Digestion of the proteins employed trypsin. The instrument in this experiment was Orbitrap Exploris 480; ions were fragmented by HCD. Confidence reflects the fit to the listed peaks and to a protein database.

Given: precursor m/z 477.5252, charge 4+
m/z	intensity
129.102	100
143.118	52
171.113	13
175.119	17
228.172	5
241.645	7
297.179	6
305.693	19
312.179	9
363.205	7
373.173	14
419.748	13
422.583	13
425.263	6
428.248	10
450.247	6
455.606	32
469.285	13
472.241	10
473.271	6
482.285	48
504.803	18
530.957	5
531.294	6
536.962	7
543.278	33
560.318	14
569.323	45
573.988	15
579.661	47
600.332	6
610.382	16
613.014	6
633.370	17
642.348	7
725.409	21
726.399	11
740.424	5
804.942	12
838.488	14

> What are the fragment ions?
m/z 175.119: y1
m/z 312.179: y2
m/z 425.263: y3
m/z 482.285: y4
m/z 241.645: y4^2
m/z 610.382: y5
m/z 305.693: y5^2
m/z 725.409: y6
m/z 363.205: y6^2
m/z 838.488: y7
m/z 419.748: y7^2
m/z 469.285: y8^2
m/z 504.803: y9^2
m/z 569.323: y10^2
m/z 633.370: y11^2
m/z 422.583: y11^3
m/z 455.606: y12^3
m/z 740.424: y13^2
m/z 804.942: y14^2
m/z 536.962: y14^3
m/z 579.661: y15^3
m/z 171.113: b2
m/z 428.248: b4
m/z 543.278: b5
m/z 642.348: b6
m/z 450.247: b8^2
m/z 297.179: y5-NH3^2
m/z 560.318: y10-H2O^2
m/z 143.118: a2
m/z 473.271: prec-NH3^4
m/z 228.172: VK internal
m/z 373.173: KED internal
m/z 472.241: VKED internal

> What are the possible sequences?
AVKEDVKEAVLDKGLHR [99%]

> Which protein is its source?
Large ribosomal subunit protein uL18 (rpl18, Q6LXD4, Methanococcus maripaludis), residues 93 to 109.